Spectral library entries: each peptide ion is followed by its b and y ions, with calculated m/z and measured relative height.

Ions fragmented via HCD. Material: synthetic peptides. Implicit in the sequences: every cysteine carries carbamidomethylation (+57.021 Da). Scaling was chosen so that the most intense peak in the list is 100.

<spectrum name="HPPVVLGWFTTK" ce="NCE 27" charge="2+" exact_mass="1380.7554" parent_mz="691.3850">
<MZ>147.1128 235.1190 248.1605 349.2082 443.7503 496.2766 567.8083 574.3292 622.8555 643.3926 700.4141 739.3774 852.4614 886.4934 951.5298 1033.5618 1050.5983 1134.6095 1147.6510 1235.6571 1244.7037</MZ>
<intensity>5 25 6 4 1 3 1 4 100 2 1 3 3 3 3 3 2 1 19 1 6</intensity>
<ann>"y1" "b2" "y2" "y3" "b8++" "y4" "b10++" "y10++" "y11++" "b6" "b7" "y6" "y7" "b8" "y8" "b9" "y9" "b10" "y10" "b11" "y11"</ann>
</spectrum>

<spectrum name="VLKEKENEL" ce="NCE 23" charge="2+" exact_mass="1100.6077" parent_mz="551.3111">
<MZ>132.1019 213.1598 261.1445 341.2547 375.1874 445.2349 470.2973 485.7638 501.7769 504.2300 598.3923 632.3250 727.4349 761.3676 841.4778 889.4625 970.5204 1002.5466</MZ>
<intensity>4 37 3 4 4 100 5 69 55 4 5 11 5 37 6 81 4 6</intensity>
<ann>"y1" "b2" "y2" "b3" "y3" "y7++" "b4" "b8++" "y8++" "y4" "b5" "y5" "b6" "y6" "b7" "y7" "b8" "y8"</ann>
</spectrum>

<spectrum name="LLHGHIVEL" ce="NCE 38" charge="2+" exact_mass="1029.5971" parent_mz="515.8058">
<MZ>132.1019 227.1754 261.1445 279.6610 336.2030 360.2129 364.2343 385.7372 402.7218 421.2558 450.2585 558.3147 610.3559 667.3774 671.3987 770.4672 804.4363 899.5098 917.5203</MZ>
<intensity>25 4 4 14 12 1 15 3 1 13 1 100 2 2 34 5 3 2 1</intensity>
<ann>"y1" "b2" "y2" "b5++" "b6++" "y3" "b3" "b7++" "y7++" "b4" "b8++" "b5" "y5" "y6" "b6" "b7" "y7" "b8" "y8"</ann>
</spectrum>

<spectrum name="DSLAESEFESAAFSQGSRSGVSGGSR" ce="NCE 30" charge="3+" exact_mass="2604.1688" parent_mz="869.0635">
<MZ>175.1190 203.0663 316.1503 387.1874 516.2300 611.3002 684.8344 720.3529 755.8715 799.3875 863.9088 937.4430 949.4810 1001.9643 1045.4803 1110.0016 1145.5201</MZ>
<intensity>15 8 24 22 7 17 11 15 17 38 37 57 12 54 100 59 46</intensity>
<ann>"y1" "b2" "b3" "b4" "b5" "y13++" "y14++" "y15++" "y16++" "y17++" "y18++" "y19++" "y10" "y20++" "y21++" "y22++" "y23++"</ann>
</spectrum>

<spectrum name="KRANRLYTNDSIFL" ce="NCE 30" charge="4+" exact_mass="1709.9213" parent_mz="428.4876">
<MZ>132.1019 279.1703 373.2123 392.2544 411.5547 440.5653 451.7696 478.2600 502.2934 528.2827 559.3149 616.8284 660.3444 716.8864</MZ>
<intensity>60 26 2 2 11 8 2 1 4 2 10 75 100 56</intensity>
<ann>"y1" "y2" "b9+++" "y3" "b10+++" "b11+++" "b7++" "b12+++" "b8++" "y13+++" "b9++" "b10++" "b11++" "b12++"</ann>
</spectrum>

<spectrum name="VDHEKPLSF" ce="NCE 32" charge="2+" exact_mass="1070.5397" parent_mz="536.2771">
<MZ>166.0863 215.1026 253.1183 305.1532 352.1616 353.6796 366.2024 410.2216 429.2294 453.7376 463.2551 481.2041 486.7429 591.3501 609.2991 706.3519 720.3926 819.4359 857.4516 906.4680 972.4785</MZ>
<intensity>36 7 54 1 27 5 2 11 100 15 28 26 52 14 14 4 23 17 11 5 5</intensity>
<ann>"y1" "b2" "y2" "b5++" "b3" "b6++" "y3" "b7++" "y7++" "b8++" "y4" "b4" "y8++" "y5" "b5" "b6" "y6" "b7" "y7" "b8" "y8"</ann>
</spectrum>

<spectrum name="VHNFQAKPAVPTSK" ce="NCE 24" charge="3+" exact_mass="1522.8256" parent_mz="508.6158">
<MZ>147.1128 234.1448 237.1346 313.6559 350.2054 351.1775 413.2219 414.2529 432.2453 449.7715 461.7483 498.2459 513.8007 531.3137 546.8011 587.3350 602.3508 626.3045 644.3564 645.8513 689.3673 697.3416 699.4036 712.8859 825.4366 827.4985 898.5356 1092.5948</MZ>
<intensity>5 6 41 3 50 6 8 5 21 1 3 5 1 5 6 9 5 17 100 5 4 52 95 10 10 2 3 1</intensity>
<ann>"y1" "y2" "b2" "b5++" "y7++" "b3" "b7++" "y8++" "y4" "y9++" "b8++" "b4" "y10++" "y5" "b10++" "y11++" "y6" "b5" "y12++" "b12++" "b13++" "b6" "y7" "y13++" "b7" "y8" "y9" "b10"</ann>
</spectrum>

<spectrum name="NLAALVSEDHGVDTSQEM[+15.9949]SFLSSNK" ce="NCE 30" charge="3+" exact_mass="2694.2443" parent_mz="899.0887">
<MZ>147.1128 228.1343 261.1557 299.1714 348.1878 348.1898 370.2085 435.2198 483.2926 548.3038 582.3610 695.3723 782.4043 891.9018 929.4397 1013.9366 1057.4525 1058.4823 1106.9868 1163.5288 1199.0474 1234.5659 1273.5729 1374.6206 1489.6475</MZ>
<intensity>8 100 15 67 22 22 35 38 14 24 6 8 14 8 12 7 33 17 26 21 25 37 4 7 7</intensity>
<ann>"y1" "b2" "y2" "b3" "y3" "y6++" "b4" "y4" "b5" "y5" "b6" "y6" "y7" "y16++" "y8" "y18++" "y19++" "y9" "y20++" "y21++" "y22++" "y23++" "y11" "y12" "y13"</ann>
</spectrum>

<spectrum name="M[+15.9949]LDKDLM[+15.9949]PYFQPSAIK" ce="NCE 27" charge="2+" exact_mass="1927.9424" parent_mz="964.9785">
<MZ>147.1128 260.1969 261.1267 331.2340 376.1537 418.2660 504.2487 515.3188 570.2592 619.2756 643.3774 732.3597 777.4053 790.4457 834.9187 879.3951 891.9257 1050.5619 1197.5973 1310.6813 1414.6382 1425.7083 1669.7600</MZ>
<intensity>17 27 18 6 19 5 8 89 3 27 12 21 13 13 6 41 6 100 19 11 13 12 8</intensity>
<ann>"y1" "y2" "b2" "y3" "b3" "y4" "b4" "y5" "b9++" "b5" "y6" "b6" "y13++" "y7" "y14++" "b7" "b15++" "y9" "y10" "y11" "b11" "y12" "b14"</ann>
</spectrum>

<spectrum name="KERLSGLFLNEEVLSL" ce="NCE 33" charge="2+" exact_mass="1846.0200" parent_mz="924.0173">
<MZ>132.1019 219.1339 258.1448 332.2180 414.2459 466.2716 522.8137 527.3300 579.8351 614.3621 644.3564 671.3835 708.8777 758.4119 784.4676 814.9540 858.4700 931.5359 1044.6200 1158.6630 1287.7056 1416.7482 1515.8165</MZ>
<intensity>5 26 4 7 3 8 12 4 19 5 42 9 100 48 20 17 7 19 24 9 6 11 3</intensity>
<ann>"y1" "y2" "b2" "y3" "b3" "b8++" "b9++" "b4" "b10++" "b5" "b11++" "b6" "b12++" "b13++" "b7" "b14++" "b15++" "b8" "b9" "b10" "b11" "b12" "b13"</ann>
</spectrum>

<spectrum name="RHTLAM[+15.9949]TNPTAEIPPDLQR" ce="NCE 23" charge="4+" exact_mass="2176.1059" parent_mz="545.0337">
<MZ>175.1190 314.6743 363.2007 404.2047 416.2616 419.7427 447.2190 471.2347 484.9136 508.2990 517.2646 519.7611 531.2885 570.2849 605.8035 618.8328 628.3413 670.3248 725.3940 726.8668 838.4781 941.4622 942.4802 1339.6423</MZ>
<intensity>1 2 80 1 2 1 5 5 1 1 1 1 2 10 14 1 18 100 70 13 2 7 3 1</intensity>
<ann>"y1" "y5++" "y6++" "b11+++" "y3" "y7++" "b12+++" "b8++" "b13+++" "b4" "b14+++" "b9++" "y4" "b10++" "b11++" "y11++" "y5" "b12++" "y6" "b13++" "y7" "b8" "y17++" "b12"</ann>
</spectrum>

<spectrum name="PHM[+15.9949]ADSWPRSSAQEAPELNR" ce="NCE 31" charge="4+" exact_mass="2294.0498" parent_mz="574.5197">
<MZ>175.1190 227.0994 235.1190 289.1619 314.6743 350.1928 402.2459 421.1685 531.2885 628.3413 634.7775 670.2960 699.3784 727.8710 734.3253 798.8466 834.3652</MZ>
<intensity>7 6 13 2 50 4 12 4 15 100 3 26 11 2 32 29 9</intensity>
<ann>"y1" "b4++" "b2" "y2" "y5++" "y6++" "y3" "b7++" "y4" "y5" "b11++" "b12++" "y6" "y13++" "b13++" "b14++" "b15++"</ann>
</spectrum>